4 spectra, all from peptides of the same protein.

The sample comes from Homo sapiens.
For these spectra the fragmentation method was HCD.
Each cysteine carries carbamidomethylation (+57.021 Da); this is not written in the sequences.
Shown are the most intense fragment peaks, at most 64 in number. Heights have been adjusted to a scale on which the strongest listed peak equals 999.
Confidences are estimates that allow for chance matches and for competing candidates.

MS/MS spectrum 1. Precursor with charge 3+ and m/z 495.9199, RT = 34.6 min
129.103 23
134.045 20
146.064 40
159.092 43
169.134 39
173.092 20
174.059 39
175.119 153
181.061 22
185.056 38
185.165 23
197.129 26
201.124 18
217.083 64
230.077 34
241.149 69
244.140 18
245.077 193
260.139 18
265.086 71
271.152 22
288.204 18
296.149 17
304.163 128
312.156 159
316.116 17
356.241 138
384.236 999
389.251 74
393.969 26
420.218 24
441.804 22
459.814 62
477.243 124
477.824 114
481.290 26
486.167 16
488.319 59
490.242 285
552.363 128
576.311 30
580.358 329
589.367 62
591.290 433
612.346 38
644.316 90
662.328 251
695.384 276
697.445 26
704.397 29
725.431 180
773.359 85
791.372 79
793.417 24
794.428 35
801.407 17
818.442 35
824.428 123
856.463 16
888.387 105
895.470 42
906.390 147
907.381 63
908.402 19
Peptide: RGGLPVDEATWER
Reliability: 99%
Assignments: b4 (384.236); y4 (591.290); b6 (580.358); y3 (490.242); b7 (695.384); y5 (662.328); internal DE (245.077); internal PVD (312.156); y1 (175.119); y7 (906.390); a4 (356.241); a6 (552.363); y2 (304.163); b8 (824.428); y7-H2O (888.387); y5-H2O (644.316); y6-H2O (773.359); y6 (791.372); b5^2 (241.149); internal DE-CO (217.083); immonium W (159.092); b9 (895.470); internal PV-CO (169.134); internal PV (197.129); b5 (481.290); b3 (271.152); internal AT (173.092); y4^2 (296.149); internal DEA (316.116)

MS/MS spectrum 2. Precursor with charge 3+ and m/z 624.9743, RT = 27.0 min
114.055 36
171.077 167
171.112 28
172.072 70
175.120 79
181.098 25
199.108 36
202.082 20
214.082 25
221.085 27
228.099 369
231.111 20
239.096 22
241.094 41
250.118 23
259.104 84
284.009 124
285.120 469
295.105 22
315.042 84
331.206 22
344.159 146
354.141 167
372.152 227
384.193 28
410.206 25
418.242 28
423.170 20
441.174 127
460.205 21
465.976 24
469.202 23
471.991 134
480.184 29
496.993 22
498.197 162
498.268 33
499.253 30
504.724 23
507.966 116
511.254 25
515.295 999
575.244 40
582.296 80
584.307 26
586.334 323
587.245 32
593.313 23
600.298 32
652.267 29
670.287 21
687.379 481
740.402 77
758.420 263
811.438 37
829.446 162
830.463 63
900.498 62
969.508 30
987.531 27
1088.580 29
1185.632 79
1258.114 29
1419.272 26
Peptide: (+42.01)-AGGGSSGATPTSAAATAPSGVR
Reliability: 99%
Assignments: y5 (515.295); y7 (687.379); b4 (285.120); b3 (228.099); y6 (586.334); y8 (758.420); b5 (372.152); b2 (171.077); b5-H2O (354.141); b7-H2O (498.197); y9 (829.446); a5 (344.159); b6-H2O (441.174); internal GGGS (259.104); y13 (1185.632); y1 (175.120); y8-H2O (740.402); internal GGG (172.072); y10 (900.498); y9-H2O (811.438); b1 (114.055); internal TP (199.108); y5-NH3 (498.268); b8 (587.245); internal PTSAAA (499.253); y11-H2O (969.508); y12 (1088.580); y4 (418.242); internal TP-CO (171.112); y11 (987.531); y13-H2O^2 (584.307); internal TP-H2O (181.098); y13^2 (593.313); y3 (331.206); b9-H2O (670.287); internal GGS (202.082)

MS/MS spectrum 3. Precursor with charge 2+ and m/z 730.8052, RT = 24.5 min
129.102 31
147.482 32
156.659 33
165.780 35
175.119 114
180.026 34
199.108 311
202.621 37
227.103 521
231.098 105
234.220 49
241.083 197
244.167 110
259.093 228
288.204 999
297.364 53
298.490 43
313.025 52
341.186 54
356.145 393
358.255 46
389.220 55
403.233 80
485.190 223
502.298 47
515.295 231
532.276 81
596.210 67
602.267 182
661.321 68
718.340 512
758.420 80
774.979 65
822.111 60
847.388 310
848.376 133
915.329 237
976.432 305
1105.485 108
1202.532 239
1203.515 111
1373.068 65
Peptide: EEPEEEGEEDLR
Reliability: 99%
Assignments: y2 (288.204); internal EP (227.103); y6 (718.340); b3 (356.145); internal EP-CO (199.108); y7 (847.388); y8 (976.432); y10 (1202.532); b2 (259.093); b4 (485.190); b2-H2O (241.083); y1 (175.119); y9 (1105.485); a2 (231.098); y4 (532.276); y3 (403.233); y5 (661.321); b5-H2O (596.210)

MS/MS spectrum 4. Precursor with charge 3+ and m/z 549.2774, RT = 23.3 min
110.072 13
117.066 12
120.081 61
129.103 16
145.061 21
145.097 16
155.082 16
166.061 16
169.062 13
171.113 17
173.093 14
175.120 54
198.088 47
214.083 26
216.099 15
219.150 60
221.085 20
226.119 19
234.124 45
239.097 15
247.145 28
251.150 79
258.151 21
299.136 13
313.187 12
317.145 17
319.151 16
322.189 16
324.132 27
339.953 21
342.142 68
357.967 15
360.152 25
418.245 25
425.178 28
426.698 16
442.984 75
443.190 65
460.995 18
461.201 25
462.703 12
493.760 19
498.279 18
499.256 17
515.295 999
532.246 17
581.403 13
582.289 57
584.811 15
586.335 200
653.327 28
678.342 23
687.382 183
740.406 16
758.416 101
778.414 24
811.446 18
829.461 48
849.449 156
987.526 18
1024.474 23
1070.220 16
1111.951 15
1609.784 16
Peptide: GSSGATPTSAAATAPSGVR
Reliability: 99%
Assignments: y5 (515.295); y6 (586.335); y7 (687.382); y8 (758.416); b5-H2O (342.142); b6-H2O (443.190); y1 (175.120); y9 (829.461); internal SGA-H2O (198.088); b3-H2O (214.083); b6 (461.201); b5 (360.152); y4 (418.245); b2 (145.061); y5^2 (258.151); y9-H2O (811.446); y11 (987.526); internal SGAT (317.145); internal PTSAAA (499.256); internal AT-H2O (155.082); internal AT-CO (145.097); y8-H2O (740.406); internal SGA (216.099); y13-NH3^2 (584.811); internal AT (173.093); a2 (117.066)

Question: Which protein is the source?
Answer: Tubulinyl-Tyr carboxypeptidase 1 (VASH1, Q7L8A9).

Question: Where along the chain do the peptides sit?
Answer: AGGGSSGATPTSAAATAPSGVR (8-29), GSSGATPTSAAATAPSGVR (11-29), EEPEEEGEEDLR (43-54), RGGLPVDEATWER (64-76).

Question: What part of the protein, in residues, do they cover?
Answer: Coverage 13% (47/365 residues).